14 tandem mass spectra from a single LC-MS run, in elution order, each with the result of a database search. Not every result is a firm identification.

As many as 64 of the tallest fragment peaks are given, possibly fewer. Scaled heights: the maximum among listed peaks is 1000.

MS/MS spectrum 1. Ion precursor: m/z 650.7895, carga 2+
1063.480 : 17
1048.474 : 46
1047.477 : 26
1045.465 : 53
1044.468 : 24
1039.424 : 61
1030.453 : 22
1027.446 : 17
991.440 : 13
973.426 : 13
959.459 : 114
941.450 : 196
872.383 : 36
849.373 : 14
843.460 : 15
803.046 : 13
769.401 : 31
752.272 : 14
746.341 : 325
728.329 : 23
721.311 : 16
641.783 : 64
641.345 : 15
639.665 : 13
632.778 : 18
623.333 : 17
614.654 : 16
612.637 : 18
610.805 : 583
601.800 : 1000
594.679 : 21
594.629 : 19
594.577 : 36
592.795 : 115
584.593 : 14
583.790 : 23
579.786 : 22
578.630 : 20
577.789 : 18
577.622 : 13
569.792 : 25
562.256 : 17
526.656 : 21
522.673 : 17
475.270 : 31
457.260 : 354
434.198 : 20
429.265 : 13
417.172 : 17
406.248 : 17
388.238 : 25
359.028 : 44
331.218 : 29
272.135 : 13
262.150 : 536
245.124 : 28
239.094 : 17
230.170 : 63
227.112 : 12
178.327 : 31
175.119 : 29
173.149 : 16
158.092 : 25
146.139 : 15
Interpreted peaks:
175.119	y(1)+
262.150	y(2)+
434.198	y(4)+
562.256	y(5)+
746.341	y(7)+
331.218	b(1)+
388.238	b(2)+
1039.424	b(8)+
158.092	y(1)-NH3+
245.124	y(2)-NH3+
417.172	y(4)-NH3+
728.329	y(7)-H2O+
872.383	y(9)-H3PO4+
457.260	b(3)-H3PO4+
641.345	b(5)-H3PO4+
721.311	b(5)-H2O+
769.401	b(6)-H3PO4+
849.373	b(6)-H2O+
941.450	b(8)-H3PO4+
601.800	precursor-H3PO4++
641.783	precursor-H2O++
230.170	tag ion
Assignment: (+229.16)-TGS(+79.97)PSQGDSR
Confidence in the match: almost certain, 99%
Monoisotopic mass: 1299.5659 Da; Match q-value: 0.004; Residues the ladder does not order: P4-S5, G7-D8

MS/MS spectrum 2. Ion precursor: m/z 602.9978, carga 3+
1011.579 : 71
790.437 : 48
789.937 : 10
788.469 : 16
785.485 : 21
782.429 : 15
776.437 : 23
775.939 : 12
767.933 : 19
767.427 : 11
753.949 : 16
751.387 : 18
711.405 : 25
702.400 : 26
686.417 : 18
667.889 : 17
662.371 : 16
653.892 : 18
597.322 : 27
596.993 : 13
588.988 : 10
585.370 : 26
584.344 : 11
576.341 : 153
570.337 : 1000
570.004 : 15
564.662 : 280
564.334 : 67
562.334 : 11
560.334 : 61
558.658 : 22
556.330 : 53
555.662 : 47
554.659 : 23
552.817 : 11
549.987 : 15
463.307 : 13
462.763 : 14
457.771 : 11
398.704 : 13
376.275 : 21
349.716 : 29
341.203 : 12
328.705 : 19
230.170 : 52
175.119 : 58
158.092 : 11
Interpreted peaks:
175.119	y(1)+
585.370	y(5)+
686.417	y(6)+
785.485	y(7)+
457.771	y(8)++
1011.579	y(9)+
584.344	y(10)++
398.704	b(4)++
158.092	y(1)-NH3+
662.371	y(12)-H3PO4++
349.716	b(4)-H3PO4++
462.763	b(6)-H3PO4++
667.889	b(10)-H3PO4++
711.405	b(11)-H3PO4++
751.387	b(11)-H2O++
570.337	precursor-H3PO4+++
596.993	precursor-H2O+++
597.322	precursor-NH3+++
230.170	tag ion
Assignment: (+229.16)-RS(+79.97)SRPEVTPISLR
Confidence in the match: about even, 50%
Alternative assignments: (+229.16)-RSS(+79.97)RPEVTPISLR [about even, 50%]
Localization is not certain.

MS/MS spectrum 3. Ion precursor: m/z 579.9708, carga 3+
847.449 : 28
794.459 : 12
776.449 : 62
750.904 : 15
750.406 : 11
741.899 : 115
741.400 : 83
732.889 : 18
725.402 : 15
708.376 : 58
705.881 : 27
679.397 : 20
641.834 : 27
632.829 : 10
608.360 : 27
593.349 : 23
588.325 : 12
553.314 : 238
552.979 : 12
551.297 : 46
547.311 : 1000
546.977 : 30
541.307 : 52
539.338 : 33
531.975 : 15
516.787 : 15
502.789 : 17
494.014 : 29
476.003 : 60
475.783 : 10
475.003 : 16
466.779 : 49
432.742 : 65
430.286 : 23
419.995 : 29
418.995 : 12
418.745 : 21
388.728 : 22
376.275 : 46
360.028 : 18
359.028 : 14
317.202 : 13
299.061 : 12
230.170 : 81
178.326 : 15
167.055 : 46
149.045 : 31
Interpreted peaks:
376.275	y(1)+
539.338	y(2)+
317.202	b(1)+
430.286	b(2)+
593.349	b(3)+
708.376	b(4)+
432.742	b(5)++
516.787	b(7)++
608.360	y(3)-H3PO4+
679.397	y(4)-H3PO4+
776.449	y(5)-H3PO4+
388.728	y(5)-H3PO4++
466.779	y(6)-H3PO4++
847.449	b(5)-NH3+
551.297	b(8)-H3PO4++
632.829	b(9)-H3PO4++
547.311	precursor-H3PO4+++
230.170	tag ion
Assignment: (+229.16)-SLYDRPAS(+79.97)YK(+229.16)
Confidence in the match: almost certain, 99%
Monoisotopic mass: 1736.8904 Da; Residues the ladder does not order: P6-A7

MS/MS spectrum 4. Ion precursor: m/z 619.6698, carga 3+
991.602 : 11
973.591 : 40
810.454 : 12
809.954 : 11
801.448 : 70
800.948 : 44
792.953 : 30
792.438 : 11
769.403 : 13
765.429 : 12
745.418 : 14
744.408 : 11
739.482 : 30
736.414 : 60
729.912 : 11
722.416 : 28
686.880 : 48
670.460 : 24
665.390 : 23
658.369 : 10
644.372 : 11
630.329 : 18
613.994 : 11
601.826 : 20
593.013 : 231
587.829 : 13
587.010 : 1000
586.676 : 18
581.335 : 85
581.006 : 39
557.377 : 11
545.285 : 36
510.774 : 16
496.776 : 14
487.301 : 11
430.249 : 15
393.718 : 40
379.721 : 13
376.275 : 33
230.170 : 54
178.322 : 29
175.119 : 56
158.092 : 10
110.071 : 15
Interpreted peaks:
175.119	y(1)+
557.377	y(5)+
670.460	y(6)+
430.249	b(2)+
630.329	b(4)+
393.718	b(5)++
510.774	b(7)++
158.092	y(1)-NH3+
739.482	y(7)-H3PO4+
973.591	y(9)-H3PO4+
487.301	y(9)-H3PO4++
665.390	y(12)-H3PO4++
729.912	y(13)-H3PO4++
769.403	b(5)-NH3+
545.285	b(8)-H3PO4++
601.826	b(9)-H3PO4++
658.369	b(10)-H3PO4++
686.880	b(11)-H3PO4++
736.414	b(12)-H3PO4++
792.953	b(13)-H3PO4++
587.010	precursor-H3PO4+++
613.994	precursor-NH3+++
110.071	immonium H
230.170	tag ion
Assignment: (+229.16)-AEAERPHS(+79.97)LIGVIR
Confidence in the match: almost certain, 99%
Monoisotopic mass: 1855.9872 Da; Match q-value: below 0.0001; Residues the ladder does not order: A1-E2, A3-E4, P6-H7, I10-I13

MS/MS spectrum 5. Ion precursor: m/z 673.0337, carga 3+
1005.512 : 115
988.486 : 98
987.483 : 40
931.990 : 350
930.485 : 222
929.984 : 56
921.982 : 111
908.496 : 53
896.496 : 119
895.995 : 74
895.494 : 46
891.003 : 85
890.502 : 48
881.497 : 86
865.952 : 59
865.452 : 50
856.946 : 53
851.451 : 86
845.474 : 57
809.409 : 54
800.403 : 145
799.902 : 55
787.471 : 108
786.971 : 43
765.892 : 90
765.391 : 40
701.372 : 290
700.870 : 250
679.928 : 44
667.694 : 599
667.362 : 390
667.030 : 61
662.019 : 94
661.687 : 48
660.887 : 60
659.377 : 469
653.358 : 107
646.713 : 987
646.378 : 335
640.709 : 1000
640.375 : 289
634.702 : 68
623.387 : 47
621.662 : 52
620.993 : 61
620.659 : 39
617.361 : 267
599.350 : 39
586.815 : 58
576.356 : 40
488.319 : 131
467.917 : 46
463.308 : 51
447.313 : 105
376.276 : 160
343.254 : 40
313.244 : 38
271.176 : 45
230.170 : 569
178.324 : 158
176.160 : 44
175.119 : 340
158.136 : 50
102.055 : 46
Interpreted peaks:
175.119	y(1)+
488.319	y(4)+
617.361	y(5)+
845.474	y(7)+
586.815	b(5)++
700.870	b(7)++
765.391	b(8)++
865.452	b(10)++
271.176	y(2)-NH3+
599.350	y(5)-H2O+
799.902	b(9)-H2O++
640.375	precursor-H3PO4+++
667.030	precursor-H2O+++
667.362	precursor-NH3+++
102.055	immonium E
230.170	tag ion
667.694	precursor-NH3+++ isotope
701.372	b(7)++ isotope
865.952	b(10)++ isotope
Assignment: (+229.16)-RY(+79.97)K(+229.16)GELDESLLR
Confidence in the match: highly likely, 90%
Monoisotopic mass: 2016.0811 Da; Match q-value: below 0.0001; Residues the ladder does not order: R1-E5, L6-D7, S9-L10

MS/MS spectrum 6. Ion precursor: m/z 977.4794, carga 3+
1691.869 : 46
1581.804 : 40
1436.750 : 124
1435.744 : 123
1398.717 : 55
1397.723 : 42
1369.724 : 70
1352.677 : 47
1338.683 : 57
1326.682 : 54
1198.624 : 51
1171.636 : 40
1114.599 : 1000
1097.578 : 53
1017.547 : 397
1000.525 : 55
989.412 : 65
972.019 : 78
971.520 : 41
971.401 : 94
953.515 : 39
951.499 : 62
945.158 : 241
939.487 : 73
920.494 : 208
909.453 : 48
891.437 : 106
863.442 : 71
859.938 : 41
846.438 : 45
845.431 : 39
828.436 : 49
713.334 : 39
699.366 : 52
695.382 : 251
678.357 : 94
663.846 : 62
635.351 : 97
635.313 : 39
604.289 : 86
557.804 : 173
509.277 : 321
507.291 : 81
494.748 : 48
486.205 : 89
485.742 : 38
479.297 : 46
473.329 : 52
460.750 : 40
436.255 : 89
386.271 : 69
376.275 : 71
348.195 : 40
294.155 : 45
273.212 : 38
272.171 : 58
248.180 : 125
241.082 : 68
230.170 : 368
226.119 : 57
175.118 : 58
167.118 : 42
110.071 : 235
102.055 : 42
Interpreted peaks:
175.118	y(1)+
272.171	y(2)+
695.382	y(6)+
348.195	y(6)++
920.494	y(8)+
460.750	y(8)++
1017.547	y(9)+
509.277	y(9)++
1114.599	y(10)+
557.804	y(10)++
1338.683	y(12)+
1435.744	y(13)+
971.520	y(18)++
386.271	b(1)+
989.412	b(6)+
678.357	y(6)-NH3+
1000.525	y(9)-NH3+
1097.578	y(10)-NH3+
604.289	b(3)-H3PO4+
891.437	b(6)-H3PO4+
971.401	b(6)-H2O+
486.205	b(6)-H2O++
494.748	b(7)-H3PO4++
1198.624	b(9)-H3PO4+
1326.682	b(10)-H3PO4+
663.846	b(10)-H3PO4++
1397.723	b(11)-H3PO4+
699.366	b(11)-H3PO4++
1581.804	b(13)-H3PO4+
859.938	b(14)-H3PO4++
226.119	int(PQ)
436.255	int(PPIQ)
507.291	int(PPIQA)
110.071	immonium H
230.170	tag ion
972.019	y(18)++ isotope
1398.717	b(11)-H3PO4+ isotope
1436.750	y(13)+ isotope
Assignment: (+229.16)-RC(+45.99)S(+79.97)SSLPPIQAPSHPPPQPPTQPR
Confidence in the match: about even, 60%
Alternative assignments: (+229.16)-RC(+45.99)SS(+79.97)SLPPIQAPSHPPPQPPTQPR [less likely, 35%]; (+229.16)-RC(+45.99)SSS(+79.97)LPPIQAPSHPPPQPPTQPR [less likely, 5%]
Localization is not certain.

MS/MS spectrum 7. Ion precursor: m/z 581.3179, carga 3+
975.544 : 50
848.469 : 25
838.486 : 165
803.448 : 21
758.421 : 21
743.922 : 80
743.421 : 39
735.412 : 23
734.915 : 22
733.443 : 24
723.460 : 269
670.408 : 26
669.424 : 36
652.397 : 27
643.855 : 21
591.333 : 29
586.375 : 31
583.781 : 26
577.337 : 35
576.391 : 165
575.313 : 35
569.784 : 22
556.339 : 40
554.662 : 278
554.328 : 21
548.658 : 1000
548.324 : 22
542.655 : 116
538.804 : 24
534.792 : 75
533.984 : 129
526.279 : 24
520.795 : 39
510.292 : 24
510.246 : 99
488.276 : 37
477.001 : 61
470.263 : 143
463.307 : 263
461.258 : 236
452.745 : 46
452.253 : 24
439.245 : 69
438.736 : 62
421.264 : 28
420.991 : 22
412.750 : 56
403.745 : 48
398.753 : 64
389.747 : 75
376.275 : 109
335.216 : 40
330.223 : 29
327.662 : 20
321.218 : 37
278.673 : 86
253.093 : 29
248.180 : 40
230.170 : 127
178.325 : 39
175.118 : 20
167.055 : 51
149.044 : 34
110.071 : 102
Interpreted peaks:
376.275	y(1)+
463.307	y(2)+
576.391	y(3)+
723.460	y(4)+
838.486	y(5)+
975.544	y(6)+
488.276	y(6)++
327.662	b(3)++
510.246	b(6)++
583.781	b(7)++
556.339	b(3)-H3PO4+
278.673	b(3)-H3PO4++
669.424	b(4)-H3PO4+
335.216	b(4)-H3PO4++
403.745	b(5)-H3PO4++
461.258	b(6)-H3PO4++
534.792	b(7)-H3PO4++
591.333	b(8)-H3PO4++
548.658	precursor-H3PO4+++
575.313	precursor-H2O+++
253.093	int(HD)
110.071	immonium H
230.170	tag ion
Assignment: (+229.16)-RTS(+79.97)IHDFLSK(+229.16)
Confidence in the match: about even, 55%
Alternative assignments: (+229.16)-RT(+79.97)SIHDFLSK(+229.16) [about even, 40%]
Localization is not certain.

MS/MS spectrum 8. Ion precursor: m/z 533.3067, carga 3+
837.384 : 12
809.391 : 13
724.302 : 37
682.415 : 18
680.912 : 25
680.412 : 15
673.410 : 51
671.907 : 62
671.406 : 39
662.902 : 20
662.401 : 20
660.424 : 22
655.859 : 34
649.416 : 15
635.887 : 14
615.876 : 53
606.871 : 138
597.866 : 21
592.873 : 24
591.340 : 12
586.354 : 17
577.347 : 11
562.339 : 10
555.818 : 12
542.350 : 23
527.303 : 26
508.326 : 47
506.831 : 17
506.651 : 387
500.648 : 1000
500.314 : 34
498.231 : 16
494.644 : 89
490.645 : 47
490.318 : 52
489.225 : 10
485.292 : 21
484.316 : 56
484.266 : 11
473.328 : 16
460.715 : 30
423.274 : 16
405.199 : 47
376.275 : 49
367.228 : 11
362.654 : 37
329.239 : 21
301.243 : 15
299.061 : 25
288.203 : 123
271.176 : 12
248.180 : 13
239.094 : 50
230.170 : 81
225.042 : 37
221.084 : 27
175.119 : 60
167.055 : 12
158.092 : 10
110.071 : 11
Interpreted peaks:
175.119	y(1)+
288.203	y(2)+
423.274	y(5)++
508.326	y(7)++
329.239	b(1)+
555.818	b(6)++
591.340	b(7)++
655.859	b(8)++
158.092	y(1)-NH3+
271.176	y(2)-NH3+
586.354	y(9)-H3PO4++
485.292	b(3)-H3PO4+
506.831	b(6)-H3PO4++
542.350	b(7)-H3PO4++
606.871	b(8)-H3PO4++
301.243	a(1)+
500.648	precursor-H3PO4+++
527.303	precursor-H2O+++
230.170	tag ion
Assignment: (+229.16)-VSS(+79.97)AVK(+229.16)AELR
Confidence in the match: about even, 55%
Alternative assignments: (+229.16)-VS(+79.97)SAVK(+229.16)AELR [about even, 40%]
Localization is not certain.

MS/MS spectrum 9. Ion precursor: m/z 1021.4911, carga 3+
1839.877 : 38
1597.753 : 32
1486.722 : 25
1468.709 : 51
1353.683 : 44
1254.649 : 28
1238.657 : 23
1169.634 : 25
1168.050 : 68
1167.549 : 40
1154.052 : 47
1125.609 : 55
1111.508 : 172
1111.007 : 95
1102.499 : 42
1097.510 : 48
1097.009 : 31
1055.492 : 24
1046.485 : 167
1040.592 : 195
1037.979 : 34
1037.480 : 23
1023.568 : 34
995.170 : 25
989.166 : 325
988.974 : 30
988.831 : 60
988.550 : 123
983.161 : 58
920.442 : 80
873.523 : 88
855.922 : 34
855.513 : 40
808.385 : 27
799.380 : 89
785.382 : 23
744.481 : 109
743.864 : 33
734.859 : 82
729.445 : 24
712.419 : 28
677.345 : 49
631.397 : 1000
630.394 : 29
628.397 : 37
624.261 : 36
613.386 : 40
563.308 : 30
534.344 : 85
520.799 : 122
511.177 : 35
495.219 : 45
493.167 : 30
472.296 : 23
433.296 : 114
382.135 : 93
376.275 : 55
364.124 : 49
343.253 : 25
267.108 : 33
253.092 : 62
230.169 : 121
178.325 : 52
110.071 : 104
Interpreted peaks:
376.275	y(1)+
433.296	y(2)+
534.344	y(3)+
631.397	y(4)+
744.481	y(5)+
873.523	y(6)+
988.550	y(7)+
1125.609	y(8)+
563.308	y(8)++
1254.649	y(9)+
343.253	b(1)+
472.296	b(2)+
628.397	b(3)+
729.445	b(4)+
1040.592	b(7)+
520.799	b(7)++
1169.634	b(8)+
613.386	y(4)-H2O+
855.513	y(6)-H2O+
712.419	b(4)-NH3+
1023.568	b(7)-NH3+
1238.657	b(9)-H3PO4+
1353.683	b(10)-H3PO4+
677.345	b(10)-H3PO4++
1468.709	b(11)-H3PO4+
734.859	b(11)-H3PO4++
1597.753	b(12)-H3PO4+
799.380	b(12)-H3PO4++
855.922	b(13)-H3PO4++
1839.877	b(14)-H3PO4+
920.442	b(14)-H3PO4++
988.974	b(15)-H3PO4++
1046.485	b(16)-H3PO4++
1111.007	b(17)-H3PO4++
1167.549	b(18)-H3PO4++
988.831	precursor-H3PO4+++
253.092	int(HD)
267.108	int(EH)
364.124	int(EHD-H2O)
382.135	int(EHD)
495.219	int(IEHD)
511.177	int(EHDE)
110.071	immonium H
230.169	tag ion
1111.508	b(17)-H3PO4++ isotope
1168.050	b(18)-H3PO4++ isotope
Assignment: (+229.16)-LERTPVDES(+79.97)DDEIEHDEIPTGK(+229.16)
Confidence in the match: almost certain, 99%
Monoisotopic mass: 3061.4535 Da; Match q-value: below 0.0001; Residues the ladder does not order: P5-D7, S9-I13

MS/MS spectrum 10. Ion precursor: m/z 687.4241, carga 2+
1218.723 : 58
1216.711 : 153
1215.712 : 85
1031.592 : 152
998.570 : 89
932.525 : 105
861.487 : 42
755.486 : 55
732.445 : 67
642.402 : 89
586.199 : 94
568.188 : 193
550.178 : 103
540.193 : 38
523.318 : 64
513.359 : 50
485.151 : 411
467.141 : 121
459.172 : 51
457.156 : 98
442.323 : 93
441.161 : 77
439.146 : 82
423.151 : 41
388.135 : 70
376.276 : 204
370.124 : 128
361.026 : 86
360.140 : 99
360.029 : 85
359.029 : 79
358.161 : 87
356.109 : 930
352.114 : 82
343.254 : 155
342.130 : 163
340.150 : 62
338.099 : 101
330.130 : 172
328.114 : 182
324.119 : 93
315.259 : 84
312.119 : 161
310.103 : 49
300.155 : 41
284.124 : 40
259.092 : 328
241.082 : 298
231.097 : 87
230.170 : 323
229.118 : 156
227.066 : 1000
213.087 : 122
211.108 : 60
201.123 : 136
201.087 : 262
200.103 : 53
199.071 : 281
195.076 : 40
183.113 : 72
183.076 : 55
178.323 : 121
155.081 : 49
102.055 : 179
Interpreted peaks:
376.276	y(1)+
732.445	y(4)+
861.487	y(5)+
932.525	y(6)+
1031.592	y(7)+
343.254	b(1)+
442.323	b(2)+
513.359	b(3)+
642.402	b(4)+
755.486	b(5)+
998.570	b(7)+
315.259	a(1)+
102.055	immonium E
230.170	tag ion
Assignment: (+229.16)-IVAELQDK(+229.16)
Confidence in the match: highly likely, 90%
Monoisotopic mass: 1372.8332 Da; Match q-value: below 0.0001; Residues the ladder does not order: Q6-D7

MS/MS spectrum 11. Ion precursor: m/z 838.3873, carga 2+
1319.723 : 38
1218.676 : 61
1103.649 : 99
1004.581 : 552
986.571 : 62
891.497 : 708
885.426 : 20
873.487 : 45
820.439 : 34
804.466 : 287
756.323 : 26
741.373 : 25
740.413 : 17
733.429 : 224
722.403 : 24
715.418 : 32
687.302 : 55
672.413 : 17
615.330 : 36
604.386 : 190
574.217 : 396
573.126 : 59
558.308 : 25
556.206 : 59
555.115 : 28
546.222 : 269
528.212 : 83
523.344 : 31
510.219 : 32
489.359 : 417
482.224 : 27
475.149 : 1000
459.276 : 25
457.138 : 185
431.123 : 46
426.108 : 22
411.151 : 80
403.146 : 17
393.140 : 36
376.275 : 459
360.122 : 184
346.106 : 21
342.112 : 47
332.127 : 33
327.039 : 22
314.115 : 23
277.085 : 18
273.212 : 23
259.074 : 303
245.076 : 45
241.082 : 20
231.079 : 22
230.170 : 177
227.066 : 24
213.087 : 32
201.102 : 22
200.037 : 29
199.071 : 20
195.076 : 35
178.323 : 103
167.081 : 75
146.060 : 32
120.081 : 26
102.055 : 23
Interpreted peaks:
376.275	y(1)+
489.359	y(2)+
604.386	y(3)+
733.429	y(4)+
804.466	y(5)+
891.497	y(6)+
1004.581	y(7)+
1103.649	y(8)+
1218.676	y(9)+
1319.723	y(10)+
573.126	b(4)+
715.418	y(4)-H2O+
873.487	y(6)-H2O+
986.571	y(7)-H2O+
259.074	b(2)-H3PO4+
360.122	b(3)-H3PO4+
475.149	b(4)-H3PO4+
555.115	b(4)-H2O+
574.217	b(5)-H3PO4+
687.302	b(6)-H3PO4+
227.066	int(ED-H2O)
245.076	int(ED)
403.146	int(SAED)
102.055	immonium E
230.170	tag ion
Assignment: (+42.01)-S(+79.97)M(+15.99)TDVLSAEDIK(+229.16)
Confidence in the match: more likely than not, 70%
Alternative assignments: (+42.01)-SM(+15.99)T(+79.97)DVLSAEDIK(+229.16) [less likely, 25%]
Localization is not certain.

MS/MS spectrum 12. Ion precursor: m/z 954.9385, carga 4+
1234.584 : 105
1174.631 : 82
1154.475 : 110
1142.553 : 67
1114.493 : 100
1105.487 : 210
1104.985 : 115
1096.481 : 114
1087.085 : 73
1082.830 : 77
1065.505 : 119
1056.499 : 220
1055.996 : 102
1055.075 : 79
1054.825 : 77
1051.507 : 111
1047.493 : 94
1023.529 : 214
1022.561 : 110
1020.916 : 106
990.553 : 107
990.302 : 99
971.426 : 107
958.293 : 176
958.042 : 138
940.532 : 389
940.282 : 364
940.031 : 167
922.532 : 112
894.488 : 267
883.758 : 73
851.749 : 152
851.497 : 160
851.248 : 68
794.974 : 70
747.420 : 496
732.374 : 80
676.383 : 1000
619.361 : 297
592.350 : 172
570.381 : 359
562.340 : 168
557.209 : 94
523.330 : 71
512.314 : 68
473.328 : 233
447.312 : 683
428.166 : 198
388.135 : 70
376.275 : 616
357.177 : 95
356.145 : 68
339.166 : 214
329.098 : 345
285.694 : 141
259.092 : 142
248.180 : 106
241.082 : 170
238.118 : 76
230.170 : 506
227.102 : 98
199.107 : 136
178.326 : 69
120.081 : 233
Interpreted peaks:
376.275	y(1)+
447.312	y(2)+
562.340	y(3)+
619.361	y(4)+
676.383	y(5)+
747.420	y(6)+
894.488	y(7)+
1023.529	y(8)+
523.330	b(2)+
592.350	b(3)-H2O+
1142.553	b(8)-H3PO4+
971.426	b(14)-H3PO4++
1154.475	b(17)-NH3++
357.177	int(APST)
120.081	immonium F
230.170	tag ion
Assignment: (+229.16)-HRSNSFS(+79.97)DEREFS(+79.97)APSTPTGTLEFAGGDAK(+229.16)
Confidence in the match: less likely, 20%
Alternative assignments: (+229.16)-HRS(+79.97)NSFSDEREFS(+79.97)APSTPTGTLEFAGGDAK(+229.16) [less likely, 15%]; (+229.16)-HRSNS(+79.97)FSDEREFS(+79.97)APSTPTGTLEFAGGDAK(+229.16) [less likely, 10%]
Localization is not certain.

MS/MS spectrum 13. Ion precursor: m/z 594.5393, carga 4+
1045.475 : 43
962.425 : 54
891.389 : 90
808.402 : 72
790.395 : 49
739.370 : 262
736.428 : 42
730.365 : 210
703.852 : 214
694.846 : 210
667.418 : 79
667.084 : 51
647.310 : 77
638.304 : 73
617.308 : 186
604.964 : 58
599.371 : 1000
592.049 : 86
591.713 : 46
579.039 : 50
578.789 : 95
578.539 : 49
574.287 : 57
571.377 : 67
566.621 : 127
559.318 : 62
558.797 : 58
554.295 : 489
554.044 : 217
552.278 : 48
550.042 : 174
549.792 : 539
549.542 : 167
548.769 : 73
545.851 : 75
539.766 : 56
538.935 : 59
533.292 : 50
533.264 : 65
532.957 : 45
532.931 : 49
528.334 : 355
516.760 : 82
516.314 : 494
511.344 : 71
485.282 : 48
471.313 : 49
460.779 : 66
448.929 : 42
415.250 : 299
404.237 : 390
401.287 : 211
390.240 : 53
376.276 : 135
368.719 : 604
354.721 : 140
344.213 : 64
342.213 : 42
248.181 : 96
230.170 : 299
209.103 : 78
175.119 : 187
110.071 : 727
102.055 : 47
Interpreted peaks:
175.119	y(1)+
401.287	y(3)+
516.314	y(4)+
344.213	b(1)+
415.250	b(2)+
528.334	b(3)+
599.371	b(4)+
736.428	b(5)+
368.719	b(5)++
404.237	b(6)++
460.779	b(7)++
559.318	b(9)-H3PO4++
571.377	a(4)+
209.103	int(AH)
110.071	immonium H
230.170	tag ion
Assignment: (+229.16)-NALAHALQS(+79.97)SRHDC(+45.99)DLLR
Confidence in the match: more likely than not, 65%
Alternative assignments: (+229.16)-NALAHALQSS(+79.97)RHDC(+45.99)DLLR [less likely, 30%]
Localization is not certain.

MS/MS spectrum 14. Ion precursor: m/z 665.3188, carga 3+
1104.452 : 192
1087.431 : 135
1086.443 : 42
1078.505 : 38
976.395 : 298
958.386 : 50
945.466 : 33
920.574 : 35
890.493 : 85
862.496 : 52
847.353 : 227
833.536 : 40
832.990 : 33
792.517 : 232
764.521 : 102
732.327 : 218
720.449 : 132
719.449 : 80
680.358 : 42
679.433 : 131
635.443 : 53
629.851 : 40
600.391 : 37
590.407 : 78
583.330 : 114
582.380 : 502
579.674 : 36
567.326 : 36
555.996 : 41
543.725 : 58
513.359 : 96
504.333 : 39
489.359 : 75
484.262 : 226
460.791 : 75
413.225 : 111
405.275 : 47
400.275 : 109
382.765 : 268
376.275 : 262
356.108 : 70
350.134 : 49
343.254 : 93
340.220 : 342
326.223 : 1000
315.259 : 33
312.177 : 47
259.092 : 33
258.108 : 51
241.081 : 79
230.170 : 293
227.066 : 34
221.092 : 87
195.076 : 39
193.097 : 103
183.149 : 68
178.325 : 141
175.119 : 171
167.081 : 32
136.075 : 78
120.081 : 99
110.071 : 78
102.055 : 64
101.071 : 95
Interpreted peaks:
175.119	y(1)+
312.177	y(2)+
413.225	y(3)+
484.262	y(4)+
583.330	y(5)+
732.327	y(6)+
847.353	y(7)+
976.395	y(8)+
1104.452	y(9)+
343.254	b(1)+
400.275	b(2)+
513.359	b(3)+
680.358	b(4)+
890.493	b(6)+
958.386	y(8)-H2O+
1086.443	y(9)-H2O+
1087.431	y(9)-NH3+
543.725	y(9)-H2O++
582.380	b(4)-H3PO4+
679.433	b(5)-H3PO4+
792.517	b(6)-H3PO4+
920.574	b(7)-H3PO4+
315.259	a(1)+
862.496	a(6)+
258.108	int(QE)
101.071	immonium Q
102.055	immonium E
110.071	immonium H
230.170	tag ion
Assignment: (+229.16)-LGLS(+79.97)PLQEDC(+45.99)VATHR
Confidence in the match: almost certain, 99%
Monoisotopic mass: 1992.9365 Da; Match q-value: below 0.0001; Residues the ladder does not order: P5-L6

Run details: The origin of the sample is Mus musculus. Experimental condition: strain: C57BL/6J; material: quadriceps muscle; extract: TiO2 phosphopeptide enrichment (acetyl-lysine flow-through); sex: female; mixed groups: young, aged, aged + Corylin, pooled reference. Protein cleavage by trypsin. Instrument of acquisition: Orbitrap Fusion Lumos.